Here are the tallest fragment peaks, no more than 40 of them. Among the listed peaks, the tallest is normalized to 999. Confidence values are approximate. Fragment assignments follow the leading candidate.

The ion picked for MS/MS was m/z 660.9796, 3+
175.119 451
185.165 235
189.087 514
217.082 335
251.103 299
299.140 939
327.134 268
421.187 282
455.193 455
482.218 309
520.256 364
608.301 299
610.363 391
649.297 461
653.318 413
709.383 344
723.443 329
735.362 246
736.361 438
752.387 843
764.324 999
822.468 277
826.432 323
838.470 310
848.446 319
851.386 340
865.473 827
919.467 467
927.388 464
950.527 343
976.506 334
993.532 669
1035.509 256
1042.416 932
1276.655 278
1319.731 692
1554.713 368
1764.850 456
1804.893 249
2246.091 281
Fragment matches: {"y_1 +R": 175.119, "y_3 +MD": 421.187, "y_4 +V": 520.256, "y_5 +E": 649.297, "y_6 +D": 764.324, "y_7 +Y": 927.388, "y_8 +N(deam)": 1042.416, "y_13": 1554.713, "y_15 +PI": 1764.850, "b_2 +SE": 217.082, "b_8": 826.432, "y_7-18^2+": 455.193, "a_2": 189.087}
Peptide call: SEPIKGDVLN(deam)YDEVMDR
How sure: 99%
Competing matches: none close
Theoretical neutral mass: 1979.9146 Da
Intensity explained: 37%
Backbone bonds with an ion: 10 of 16
Stretches of unproven order: S1-E2, P3-I4, K5-V8, M15-D16

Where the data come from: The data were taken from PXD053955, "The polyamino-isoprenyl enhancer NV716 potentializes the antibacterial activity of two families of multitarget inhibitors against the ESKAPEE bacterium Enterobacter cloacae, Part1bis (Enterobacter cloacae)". Organism of origin: Enterobacter cloacae. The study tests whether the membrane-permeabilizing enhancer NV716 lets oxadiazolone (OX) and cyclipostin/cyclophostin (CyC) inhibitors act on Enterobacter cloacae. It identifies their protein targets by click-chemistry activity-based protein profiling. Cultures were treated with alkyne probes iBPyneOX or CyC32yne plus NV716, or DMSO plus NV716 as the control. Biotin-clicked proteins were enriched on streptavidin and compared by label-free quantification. Sample conditions: strain: ATCC 23355; material: cell lysate; extract: streptavidin enrichment of click-labelled proteins. The sample was digested using trypsin. Data acquired on Q Exactive Plus. Peaks come from MaxQuant's processed lists, in which most multiply charged fragments are given as 1+.